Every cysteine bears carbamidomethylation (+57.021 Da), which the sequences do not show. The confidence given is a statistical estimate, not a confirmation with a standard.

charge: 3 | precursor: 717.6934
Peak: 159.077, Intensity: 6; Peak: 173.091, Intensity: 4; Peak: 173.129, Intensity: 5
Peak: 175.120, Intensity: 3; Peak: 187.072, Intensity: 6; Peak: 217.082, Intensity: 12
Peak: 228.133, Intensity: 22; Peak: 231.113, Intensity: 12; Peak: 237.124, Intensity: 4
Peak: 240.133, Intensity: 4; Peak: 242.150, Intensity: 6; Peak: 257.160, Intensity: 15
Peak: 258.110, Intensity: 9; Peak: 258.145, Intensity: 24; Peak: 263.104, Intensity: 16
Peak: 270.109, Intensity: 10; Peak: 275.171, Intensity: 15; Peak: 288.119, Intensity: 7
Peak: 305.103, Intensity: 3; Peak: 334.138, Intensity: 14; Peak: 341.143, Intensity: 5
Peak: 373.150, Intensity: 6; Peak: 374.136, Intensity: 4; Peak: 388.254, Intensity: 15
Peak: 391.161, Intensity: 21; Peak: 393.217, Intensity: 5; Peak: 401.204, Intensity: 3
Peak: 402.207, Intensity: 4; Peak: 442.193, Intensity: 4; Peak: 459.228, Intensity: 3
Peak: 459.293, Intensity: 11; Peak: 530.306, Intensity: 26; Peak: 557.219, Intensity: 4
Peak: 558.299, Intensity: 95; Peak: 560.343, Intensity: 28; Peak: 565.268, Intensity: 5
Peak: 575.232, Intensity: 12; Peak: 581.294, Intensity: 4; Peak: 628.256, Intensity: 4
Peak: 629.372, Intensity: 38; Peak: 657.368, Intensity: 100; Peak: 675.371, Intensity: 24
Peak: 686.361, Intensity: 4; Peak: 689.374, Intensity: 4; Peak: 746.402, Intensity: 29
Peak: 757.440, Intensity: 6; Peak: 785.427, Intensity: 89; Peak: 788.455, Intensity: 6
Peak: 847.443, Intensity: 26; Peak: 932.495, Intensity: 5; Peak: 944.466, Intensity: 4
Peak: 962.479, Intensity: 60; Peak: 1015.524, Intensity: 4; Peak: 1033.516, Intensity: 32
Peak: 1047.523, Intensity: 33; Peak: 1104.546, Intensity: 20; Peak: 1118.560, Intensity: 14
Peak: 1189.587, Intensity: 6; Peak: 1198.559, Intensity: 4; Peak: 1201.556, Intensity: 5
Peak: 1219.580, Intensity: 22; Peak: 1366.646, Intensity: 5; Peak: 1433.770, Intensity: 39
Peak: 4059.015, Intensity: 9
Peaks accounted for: 159.077 = int GT, 173.091 = int TA, 187.072 = int DA, 217.082 = int DT, 228.133 = int VQ, 242.150 = int IQ, 257.160 = y2-H2O, 258.110 = int DAA, 258.145 = y2-NH3, 263.104 = int FD, 270.109 = int ADT-H2O, 275.171 = y2, 288.119 = int ADT, 334.138 = int FDA, 388.254 = y3, 391.161 = int QFD, 393.217 = b8^2, 401.204 = int DTAI, 402.207 = b4, 459.228 = b5, 459.293 = y4, 530.306 = a6, 558.299 = b6, 560.343 = y5, 629.372 = a7, 657.368 = b7, 675.371 = y6, 746.402 = y7, 785.427 = b8, 932.495 = b9, 944.466 = y9-H2O, 962.479 = y9, 1033.516 = y10, 1047.523 = b10, 1104.546 = y11, 1118.560 = b11, 1189.587 = b12, 1219.580 = y12, 1366.646 = y13
Candidate: SRGTGVVQFDAADTADTAIQK 99%
Modifications: none; Elemental formula: C90H147N27O34; Calculated mass: 2150.0604 Da; Bonds covered: 15 of 20; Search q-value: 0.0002; Observed mass: 2150.058 Da

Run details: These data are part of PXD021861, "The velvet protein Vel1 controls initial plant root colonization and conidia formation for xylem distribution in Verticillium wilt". Sample origin: Verticillium dahliae JR2. Protein digestion was performed with trypsin. What were the spectra measured on? Q Exactive HF. These are deconvoluted peaks, so an ion of higher charge, the precursor included, can appear at its 1+ m/z.